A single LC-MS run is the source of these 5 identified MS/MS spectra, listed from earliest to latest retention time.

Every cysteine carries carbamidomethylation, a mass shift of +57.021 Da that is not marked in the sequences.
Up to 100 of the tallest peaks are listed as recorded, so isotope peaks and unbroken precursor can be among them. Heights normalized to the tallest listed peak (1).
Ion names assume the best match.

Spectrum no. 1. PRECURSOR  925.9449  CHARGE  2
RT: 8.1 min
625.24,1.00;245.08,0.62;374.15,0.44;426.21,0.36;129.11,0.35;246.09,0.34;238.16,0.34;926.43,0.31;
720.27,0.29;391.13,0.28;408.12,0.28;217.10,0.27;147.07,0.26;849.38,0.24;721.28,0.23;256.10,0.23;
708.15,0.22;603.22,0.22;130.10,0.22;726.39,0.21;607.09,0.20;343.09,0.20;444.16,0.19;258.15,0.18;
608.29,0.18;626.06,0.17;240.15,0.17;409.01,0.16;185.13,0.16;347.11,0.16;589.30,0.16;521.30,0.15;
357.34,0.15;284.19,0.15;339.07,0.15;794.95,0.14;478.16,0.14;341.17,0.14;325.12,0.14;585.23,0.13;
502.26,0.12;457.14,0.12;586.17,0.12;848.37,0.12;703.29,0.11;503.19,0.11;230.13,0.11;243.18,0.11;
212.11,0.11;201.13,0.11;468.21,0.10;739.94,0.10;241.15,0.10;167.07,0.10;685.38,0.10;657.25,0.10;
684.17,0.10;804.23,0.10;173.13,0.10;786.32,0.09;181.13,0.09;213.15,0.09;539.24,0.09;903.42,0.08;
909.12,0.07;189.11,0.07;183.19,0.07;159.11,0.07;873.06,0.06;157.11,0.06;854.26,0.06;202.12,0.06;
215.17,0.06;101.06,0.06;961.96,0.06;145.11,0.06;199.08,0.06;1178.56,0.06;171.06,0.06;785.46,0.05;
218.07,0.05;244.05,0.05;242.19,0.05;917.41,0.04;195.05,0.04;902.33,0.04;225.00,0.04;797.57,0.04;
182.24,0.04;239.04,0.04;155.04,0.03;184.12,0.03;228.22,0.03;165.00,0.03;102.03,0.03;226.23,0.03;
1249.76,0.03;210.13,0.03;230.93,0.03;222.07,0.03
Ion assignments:
147.07 y1
347.11 y3
478.16 y4
720.27 y6
848.37 y7
625.24 y11++
245.08 b2
374.15 b3
502.26 b4
603.22 b5
129.11 y1-H2O
228.22 y2-H2O
703.29 y6-NH3
585.23 b5-H2O
657.25 b6-NH3
786.32 b7-NH3
217.10 a2
589.30 y5-NH3 or y10++
Sequence: DEEQTAESIKNQMTVK - 99%
PTMs: none
Stretches of unproven order: D1-E2, A6-I9, N11-Q12, T14-V15

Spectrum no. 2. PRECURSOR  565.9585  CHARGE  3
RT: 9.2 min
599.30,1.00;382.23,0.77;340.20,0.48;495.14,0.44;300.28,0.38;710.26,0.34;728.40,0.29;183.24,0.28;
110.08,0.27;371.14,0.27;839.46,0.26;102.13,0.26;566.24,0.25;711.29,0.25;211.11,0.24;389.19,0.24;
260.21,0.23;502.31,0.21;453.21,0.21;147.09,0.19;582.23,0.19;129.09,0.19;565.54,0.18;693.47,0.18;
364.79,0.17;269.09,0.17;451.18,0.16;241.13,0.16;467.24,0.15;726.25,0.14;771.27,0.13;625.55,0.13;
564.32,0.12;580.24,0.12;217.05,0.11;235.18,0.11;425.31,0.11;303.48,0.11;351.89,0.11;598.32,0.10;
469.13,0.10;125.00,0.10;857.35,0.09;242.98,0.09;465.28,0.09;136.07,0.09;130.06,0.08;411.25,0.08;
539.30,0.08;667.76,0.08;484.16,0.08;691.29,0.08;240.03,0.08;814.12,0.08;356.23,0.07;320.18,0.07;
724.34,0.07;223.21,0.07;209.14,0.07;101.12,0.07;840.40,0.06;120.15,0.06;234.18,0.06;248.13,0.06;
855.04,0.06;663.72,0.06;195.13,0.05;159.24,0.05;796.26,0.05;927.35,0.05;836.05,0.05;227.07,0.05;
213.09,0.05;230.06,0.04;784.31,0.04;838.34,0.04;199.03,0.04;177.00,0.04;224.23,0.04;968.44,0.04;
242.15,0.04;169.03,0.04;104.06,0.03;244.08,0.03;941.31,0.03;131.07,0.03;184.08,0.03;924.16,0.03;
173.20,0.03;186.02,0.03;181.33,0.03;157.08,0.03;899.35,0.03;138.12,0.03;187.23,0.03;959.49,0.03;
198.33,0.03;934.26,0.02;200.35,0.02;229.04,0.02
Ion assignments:
147.09 y1
260.21 y2
389.19 y3
195.13 y3++
502.31 y4
599.30 y5
300.28 y5++
728.40 y6
364.79 y6++
857.35 y7
726.25 y12++
382.23 b3
495.14 b4
248.13 b4++
582.23 b5
968.44 b8
129.09 y1-H2O
227.07 b2-H2O
411.25 b7-H2O++
217.05 a2
467.24 a4
839.46 b7 or y7-H2O
104.06 imm M
110.08 imm H
Sequence: IMHISEQEEPIELK - 99%
PTMs: none
Stretches of unproven order: I1-M2, E6-Q7

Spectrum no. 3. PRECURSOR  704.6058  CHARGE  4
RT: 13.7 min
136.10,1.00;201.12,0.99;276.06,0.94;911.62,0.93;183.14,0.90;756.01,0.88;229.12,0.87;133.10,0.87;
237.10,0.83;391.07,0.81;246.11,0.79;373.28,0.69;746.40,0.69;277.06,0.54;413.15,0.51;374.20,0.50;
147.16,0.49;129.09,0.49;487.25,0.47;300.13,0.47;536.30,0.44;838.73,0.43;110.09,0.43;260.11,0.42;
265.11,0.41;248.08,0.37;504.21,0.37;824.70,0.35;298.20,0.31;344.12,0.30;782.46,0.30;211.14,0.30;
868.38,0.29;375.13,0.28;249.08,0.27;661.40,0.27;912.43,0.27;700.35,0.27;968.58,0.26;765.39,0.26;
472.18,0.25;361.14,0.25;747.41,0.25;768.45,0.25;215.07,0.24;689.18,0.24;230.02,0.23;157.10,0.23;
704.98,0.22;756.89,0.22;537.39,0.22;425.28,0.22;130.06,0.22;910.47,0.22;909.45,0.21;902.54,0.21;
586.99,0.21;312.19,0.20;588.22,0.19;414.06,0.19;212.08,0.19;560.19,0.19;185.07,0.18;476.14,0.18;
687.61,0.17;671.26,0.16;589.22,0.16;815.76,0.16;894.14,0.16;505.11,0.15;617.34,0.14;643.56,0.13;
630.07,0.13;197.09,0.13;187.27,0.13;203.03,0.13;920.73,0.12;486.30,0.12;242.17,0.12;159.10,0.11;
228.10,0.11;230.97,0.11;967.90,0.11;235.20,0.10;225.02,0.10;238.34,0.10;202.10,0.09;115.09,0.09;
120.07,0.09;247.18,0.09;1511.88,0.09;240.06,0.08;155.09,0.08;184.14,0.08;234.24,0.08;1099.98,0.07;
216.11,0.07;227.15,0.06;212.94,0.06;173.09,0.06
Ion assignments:
147.16 y1
260.11 y2
373.28 y3
187.27 y3++
536.30 y4
746.40 y6
909.45 y7
472.18 y11+++
756.01 y12++
911.62 y15++
967.90 y16++
1099.98 y18++
229.12 b2
344.12 b3
504.21 b4
617.34 b5
129.09 y1-H2O
242.17 y2-H2O
211.14 b2-H2O
201.12 a2
476.14 a4
824.70 y13++ or y20+++
110.09 imm H
120.07 imm F
136.10 imm Y
505.11 b4 M+1
747.41 y6 M+1
Sequence: LDDCITYISSHPNFKDYPIYLLK - 99%
PTMs: only the fixed ones
Stretches of unproven order: L1-D2, T6-Y7, S9-H11, N13-D16, P18-I19

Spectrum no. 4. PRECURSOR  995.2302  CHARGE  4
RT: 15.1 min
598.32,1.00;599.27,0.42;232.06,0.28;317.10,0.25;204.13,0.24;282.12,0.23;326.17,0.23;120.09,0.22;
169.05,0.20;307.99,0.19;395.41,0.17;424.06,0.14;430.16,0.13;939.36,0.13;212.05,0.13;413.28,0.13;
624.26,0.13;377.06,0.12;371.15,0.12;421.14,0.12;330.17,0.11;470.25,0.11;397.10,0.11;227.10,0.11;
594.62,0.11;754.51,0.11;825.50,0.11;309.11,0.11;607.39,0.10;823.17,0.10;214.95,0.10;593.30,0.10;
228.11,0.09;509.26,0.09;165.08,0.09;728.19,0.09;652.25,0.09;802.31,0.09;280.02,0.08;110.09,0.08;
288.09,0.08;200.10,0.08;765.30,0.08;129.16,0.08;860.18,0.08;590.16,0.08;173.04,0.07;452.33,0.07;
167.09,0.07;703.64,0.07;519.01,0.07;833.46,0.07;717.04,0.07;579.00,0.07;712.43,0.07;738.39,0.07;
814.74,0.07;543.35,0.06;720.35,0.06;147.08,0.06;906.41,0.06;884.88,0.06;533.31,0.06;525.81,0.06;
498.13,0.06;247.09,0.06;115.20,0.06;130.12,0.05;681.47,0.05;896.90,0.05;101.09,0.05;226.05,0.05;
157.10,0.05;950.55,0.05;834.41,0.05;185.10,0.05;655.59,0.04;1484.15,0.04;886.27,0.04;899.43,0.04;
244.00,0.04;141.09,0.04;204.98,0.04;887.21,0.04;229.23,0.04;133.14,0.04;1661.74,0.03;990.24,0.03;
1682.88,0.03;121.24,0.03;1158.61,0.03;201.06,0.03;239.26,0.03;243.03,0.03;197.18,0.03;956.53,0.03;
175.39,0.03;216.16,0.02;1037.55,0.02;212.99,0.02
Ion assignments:
147.08 y1
204.13 y2
317.10 y3
430.16 y4
598.32 y6
825.50 y8
939.36 y9
470.25 y9++
232.06 b2
652.25 b5
765.30 b6
624.26 a5
413.28 y8++ or y4-NH3
110.09 imm H
120.09 imm F
599.27 y6 M+1
Sequence: ACFCLLEGDKM[Oxidation]DQADAQFHFVLNQSPNNIPALLGK - 90%
PTMs: oxidation on M11
Stretches of unproven order: A1-C2, F3-L5, E7-P26, N28-I29, P30-A31

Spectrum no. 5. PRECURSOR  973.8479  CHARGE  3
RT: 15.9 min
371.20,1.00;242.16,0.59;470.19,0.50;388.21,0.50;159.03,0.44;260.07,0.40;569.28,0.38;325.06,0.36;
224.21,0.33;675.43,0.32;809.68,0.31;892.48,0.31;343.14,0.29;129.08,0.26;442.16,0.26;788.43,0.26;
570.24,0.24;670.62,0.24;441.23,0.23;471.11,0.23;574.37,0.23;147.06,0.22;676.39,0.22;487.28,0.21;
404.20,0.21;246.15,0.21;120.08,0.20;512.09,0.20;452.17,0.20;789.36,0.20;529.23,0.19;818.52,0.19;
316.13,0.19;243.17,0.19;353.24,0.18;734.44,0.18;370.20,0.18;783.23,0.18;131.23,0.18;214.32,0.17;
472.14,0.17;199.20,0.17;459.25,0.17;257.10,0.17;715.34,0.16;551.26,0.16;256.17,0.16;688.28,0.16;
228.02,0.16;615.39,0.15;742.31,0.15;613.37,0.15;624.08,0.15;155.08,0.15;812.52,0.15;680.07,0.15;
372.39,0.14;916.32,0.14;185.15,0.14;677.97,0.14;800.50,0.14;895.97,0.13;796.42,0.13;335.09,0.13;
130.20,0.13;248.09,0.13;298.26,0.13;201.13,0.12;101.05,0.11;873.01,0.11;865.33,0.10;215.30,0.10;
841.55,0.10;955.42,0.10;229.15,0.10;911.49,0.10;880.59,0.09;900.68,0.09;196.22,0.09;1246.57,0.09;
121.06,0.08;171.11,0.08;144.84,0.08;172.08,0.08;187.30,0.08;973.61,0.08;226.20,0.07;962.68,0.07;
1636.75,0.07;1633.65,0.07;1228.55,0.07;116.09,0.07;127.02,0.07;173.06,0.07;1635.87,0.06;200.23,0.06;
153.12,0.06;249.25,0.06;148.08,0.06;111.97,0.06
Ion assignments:
147.06 y1
260.07 y2
388.21 y3
487.28 y4
574.37 y5
675.43 y6
788.43 y7
1246.57 y11
1635.87 y14
818.52 y14++
892.48 y24+++
159.03 b2
246.15 b3
343.14 b4
715.34 b8
129.08 y1-H2O
242.16 y2-H2O
370.20 y3-H2O
371.20 y3-NH3
1228.55 y11-H2O
228.02 b3-H2O
325.06 b4-H2O
796.42 b9-H2O
120.08 imm F
372.39 y3-NH3 M+1
1636.75 y14 M+1
Sequence: TGSPGSEVVTLQQFLEESNKLTSVQIK - 99%
PTMs: none
Stretches of unproven order: T1-G2, G5-V8, V9-Q13, F14-E16, E17-K20

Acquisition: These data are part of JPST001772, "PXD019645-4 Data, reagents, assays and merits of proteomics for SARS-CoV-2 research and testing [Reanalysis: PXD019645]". The enzyme used for digestion was trypsin. What were the spectra measured on? Orbitrap Fusion Lumos. Fragment tolerance: 0.5 m/z.